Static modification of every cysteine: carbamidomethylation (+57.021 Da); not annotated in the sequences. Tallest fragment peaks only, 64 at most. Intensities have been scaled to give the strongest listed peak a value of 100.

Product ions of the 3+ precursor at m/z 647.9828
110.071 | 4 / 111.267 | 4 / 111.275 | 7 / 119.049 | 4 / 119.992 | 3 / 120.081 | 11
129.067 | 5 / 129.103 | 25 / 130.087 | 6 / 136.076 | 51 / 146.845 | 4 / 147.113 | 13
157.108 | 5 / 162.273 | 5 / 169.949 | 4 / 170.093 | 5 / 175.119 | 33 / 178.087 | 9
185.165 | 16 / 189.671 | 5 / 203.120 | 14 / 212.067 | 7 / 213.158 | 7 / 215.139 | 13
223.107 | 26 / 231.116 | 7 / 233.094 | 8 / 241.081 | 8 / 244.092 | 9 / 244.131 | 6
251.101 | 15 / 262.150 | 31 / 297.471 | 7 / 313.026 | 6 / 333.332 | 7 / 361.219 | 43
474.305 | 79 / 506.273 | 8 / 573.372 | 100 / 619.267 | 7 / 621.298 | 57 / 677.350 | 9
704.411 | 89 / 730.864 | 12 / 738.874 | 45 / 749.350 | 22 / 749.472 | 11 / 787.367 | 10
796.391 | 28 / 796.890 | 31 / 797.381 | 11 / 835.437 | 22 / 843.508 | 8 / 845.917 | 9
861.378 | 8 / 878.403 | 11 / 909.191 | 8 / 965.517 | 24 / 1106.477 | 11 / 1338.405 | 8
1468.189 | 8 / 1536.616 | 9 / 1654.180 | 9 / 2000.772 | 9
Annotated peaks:
- y1 +R, 175.119
- y2 +S, 262.150
- y3 +V, 361.219
- y4 +L, 474.305
- y5 +V, 573.372
- y6 +M, 704.411
- b4, 506.273
- b5 +D, 621.298
- b6 +Q, 749.350
- b7 +E, 878.403
- b9 +NN, 1106.477
- b10 2+ +M, 619.267
- y1-H2O, 157.108
- b7-NH3, 861.378
- int VL-CO, 185.165
- int MV-CO, 203.120
- int VL, 213.158
- int YS-CO, 223.107
- int MV, 231.116
- int YS-H2O, 233.094
- int DQ, 244.092
- int YS, 251.101
- Y immonium, 136.076
Top hit: RYSVDQENNMMVLVSR isolated at M+1
Posterior probability: 90%
Could also be: none close
Modified residues: none
Molecular formula: C80H133N25O27S2
Intensity explained: 60%
Source protein: StAR-related lipid transfer protein 7, mitochondrial (STARD7, Q9NQZ5)
Position in protein: 233-248
Organism: Homo sapiens
Order not fixed by the main ion series: R1-V4

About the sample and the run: The biological material was derived from Homo sapiens. Peptides were generated by digestion with trypsin. Spectra were acquired by HCD fragmentation.